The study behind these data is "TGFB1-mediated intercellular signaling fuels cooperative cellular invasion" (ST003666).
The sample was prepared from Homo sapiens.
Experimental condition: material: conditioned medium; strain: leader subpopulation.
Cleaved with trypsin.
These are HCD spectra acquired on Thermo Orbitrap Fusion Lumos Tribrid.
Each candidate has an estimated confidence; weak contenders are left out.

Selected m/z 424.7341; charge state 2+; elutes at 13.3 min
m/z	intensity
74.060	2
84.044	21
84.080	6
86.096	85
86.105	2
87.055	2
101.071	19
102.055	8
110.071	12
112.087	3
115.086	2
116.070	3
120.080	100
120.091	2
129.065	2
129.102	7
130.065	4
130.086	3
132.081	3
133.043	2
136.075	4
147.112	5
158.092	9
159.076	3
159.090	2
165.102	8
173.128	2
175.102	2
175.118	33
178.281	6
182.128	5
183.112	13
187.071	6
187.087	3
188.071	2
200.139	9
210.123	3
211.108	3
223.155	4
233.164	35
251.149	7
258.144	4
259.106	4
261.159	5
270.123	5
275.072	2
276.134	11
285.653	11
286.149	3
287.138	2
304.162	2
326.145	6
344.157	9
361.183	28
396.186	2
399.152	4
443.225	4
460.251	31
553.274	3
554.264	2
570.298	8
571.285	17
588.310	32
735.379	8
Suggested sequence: LFQVGER
Probability: 99%
Formula: C38H61N11O11; Error: -1.8 ppm; Matched intensity: 75%; Backbone bonds with an ion: 6 of 6; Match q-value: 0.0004; Protein's organism: Homo sapiens; Observed mass: 847.454 Da
Peak identities: 84.044 immonium E-H2O, 86.096 immonium L/I, 101.071 immonium Q, 102.055 immonium E, 112.087 immonium R-NH3, 120.080 immonium F, 158.092 y1-NH3+, 159.076 internal-GE-CO, 175.118 y1+, 187.071 internal-GE, 233.164 a2+, 261.159 b2+, 276.134 internal-FQ, 285.653 y5-H2O++, 286.149 y2-H2O+, 287.138 y2-NH3+, 304.162 y2+, 344.157 y3-NH3+, 361.183 y3+, 443.225 y4-NH3+, 460.251 y4+, 570.298 y5-H2O+, 571.285 y5-NH3+, 588.310 y5+, 735.379 y6+